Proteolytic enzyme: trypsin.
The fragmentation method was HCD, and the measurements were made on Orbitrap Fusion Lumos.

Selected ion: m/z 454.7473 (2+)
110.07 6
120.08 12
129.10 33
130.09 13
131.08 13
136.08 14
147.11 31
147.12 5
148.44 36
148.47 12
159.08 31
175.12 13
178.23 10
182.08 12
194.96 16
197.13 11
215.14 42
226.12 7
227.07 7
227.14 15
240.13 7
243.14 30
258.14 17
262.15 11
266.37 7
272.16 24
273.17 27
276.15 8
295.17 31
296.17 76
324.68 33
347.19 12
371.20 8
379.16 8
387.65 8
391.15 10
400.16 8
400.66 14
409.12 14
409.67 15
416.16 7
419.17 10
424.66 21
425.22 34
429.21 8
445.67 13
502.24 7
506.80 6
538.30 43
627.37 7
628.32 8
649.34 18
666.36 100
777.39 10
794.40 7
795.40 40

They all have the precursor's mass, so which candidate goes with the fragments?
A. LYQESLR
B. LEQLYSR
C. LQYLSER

Option: B; peptide: LEQLYSR. Tally of matched b and y ions: 2 for A, 8 for B and 2 for C.

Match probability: 99%
Peak labels: 136.08 is immonium Y, 175.12 is y(1)+, 215.14 is a(2)+, 243.14 is b(2)+, 262.15 is y(2)+, 324.68 is y(5)-H2O++, 371.20 is b(3)+, 425.22 is y(3)+, 538.30 is y(4)+, 649.34 is y(5)-NH3+, 666.36 is y(5)+, 777.39 is y(6)-H2O+, 795.40 is y(6)+